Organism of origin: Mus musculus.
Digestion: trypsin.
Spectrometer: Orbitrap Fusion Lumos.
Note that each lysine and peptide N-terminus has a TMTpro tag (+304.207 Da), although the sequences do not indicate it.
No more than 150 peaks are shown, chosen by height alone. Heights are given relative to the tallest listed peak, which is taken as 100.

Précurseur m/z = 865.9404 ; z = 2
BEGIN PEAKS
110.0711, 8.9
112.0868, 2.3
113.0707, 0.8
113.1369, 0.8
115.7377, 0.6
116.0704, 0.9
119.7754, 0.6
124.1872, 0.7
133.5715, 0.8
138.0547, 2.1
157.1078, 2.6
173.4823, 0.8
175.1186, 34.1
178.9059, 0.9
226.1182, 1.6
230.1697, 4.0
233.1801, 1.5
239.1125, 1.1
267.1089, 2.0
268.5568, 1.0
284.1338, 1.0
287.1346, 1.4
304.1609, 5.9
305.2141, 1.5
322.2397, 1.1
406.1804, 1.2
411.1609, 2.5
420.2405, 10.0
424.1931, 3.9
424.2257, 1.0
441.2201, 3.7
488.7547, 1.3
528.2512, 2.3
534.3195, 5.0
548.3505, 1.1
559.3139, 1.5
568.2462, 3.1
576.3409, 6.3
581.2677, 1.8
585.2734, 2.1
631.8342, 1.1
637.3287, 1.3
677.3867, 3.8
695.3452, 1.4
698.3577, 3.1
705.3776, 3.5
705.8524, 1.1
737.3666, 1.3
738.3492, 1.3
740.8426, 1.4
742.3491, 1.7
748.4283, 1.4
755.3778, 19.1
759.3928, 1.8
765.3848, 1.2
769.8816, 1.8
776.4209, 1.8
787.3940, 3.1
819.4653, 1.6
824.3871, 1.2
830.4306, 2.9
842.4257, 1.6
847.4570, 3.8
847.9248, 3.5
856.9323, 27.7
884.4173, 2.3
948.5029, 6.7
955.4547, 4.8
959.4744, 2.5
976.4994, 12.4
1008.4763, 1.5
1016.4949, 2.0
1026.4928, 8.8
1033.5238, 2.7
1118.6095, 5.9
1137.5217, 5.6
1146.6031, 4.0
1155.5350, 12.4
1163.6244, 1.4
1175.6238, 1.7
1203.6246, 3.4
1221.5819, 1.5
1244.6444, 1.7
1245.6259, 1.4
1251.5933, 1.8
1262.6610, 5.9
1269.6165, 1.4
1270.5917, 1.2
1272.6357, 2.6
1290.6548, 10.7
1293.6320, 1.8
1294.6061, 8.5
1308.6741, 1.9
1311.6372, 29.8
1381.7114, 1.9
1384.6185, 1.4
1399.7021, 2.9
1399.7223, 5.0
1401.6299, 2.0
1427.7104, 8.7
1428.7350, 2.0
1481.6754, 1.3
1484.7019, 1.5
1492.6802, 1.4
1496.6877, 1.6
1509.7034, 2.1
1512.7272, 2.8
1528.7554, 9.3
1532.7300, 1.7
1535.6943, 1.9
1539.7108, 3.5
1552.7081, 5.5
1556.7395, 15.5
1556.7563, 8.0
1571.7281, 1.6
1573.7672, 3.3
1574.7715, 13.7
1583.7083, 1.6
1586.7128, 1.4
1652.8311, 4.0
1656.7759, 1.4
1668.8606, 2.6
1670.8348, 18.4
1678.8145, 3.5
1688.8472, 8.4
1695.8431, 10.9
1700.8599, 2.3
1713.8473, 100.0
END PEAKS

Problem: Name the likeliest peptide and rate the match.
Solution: DREAAEGLGSHER - 99%

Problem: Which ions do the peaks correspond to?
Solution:
110.0711: imm H
112.0868: imm R-NH3
157.1078: y1-H2O
175.1186: y1
239.1125: int. HE-CO
267.1089: int. HE
287.1346: y2-NH3
304.1609: y2
305.2141: intact tag
411.1609: int. GSHE
420.2405: b1
424.1931: y3-NH3
441.2201: y3
488.7547: b6²⁺
528.2512: y4
548.3505: a2
559.3139: b2-NH3
568.2462: y5-NH3
576.3409: b2
585.2734: y5
677.3867: a3
698.3577: y6
705.3776: b3
705.8524: b11-NH3²⁺
737.3666: y7-H2O
738.3492: y7-NH3
748.4283: a4
755.3778: y7
759.3928: b4-NH3
769.8816: b12-H2O²⁺
776.4209: b4
819.4653: a5
830.4306: b5-NH3
847.4570: b5
856.9323: p-H2O²⁺
884.4173: y8
948.5029: a6
955.4547: y9
959.4744: b6-NH3
976.4994: b6
1008.4763: y10-H2O
1016.4949: b7-NH3
1026.4928: y10
1033.5238: b7
1118.6095: a8
1137.5217: y11-H2O
1146.6031: b8
1155.5350: y11
1175.6238: a9
1203.6246: b9
1262.6610: a10
1272.6357: b10-H2O
1290.6548: b10
1293.6320: y12-H2O
1294.6061: y12-NH3
1311.6372: y12
1399.7223: a11
1427.7104: b11
1528.7554: a12
1556.7563: b12

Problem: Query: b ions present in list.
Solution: b1, b2, b3, b4, b5, b6, b7, b8, b9, b10, b11 and b12.

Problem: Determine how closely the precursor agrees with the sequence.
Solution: A theoretical m/z of 865.9407 puts the error at -0.3 ppm.

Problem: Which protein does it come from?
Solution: Calpain-2 catalytic subunit (Capn2, O08529), residues 11 to 23.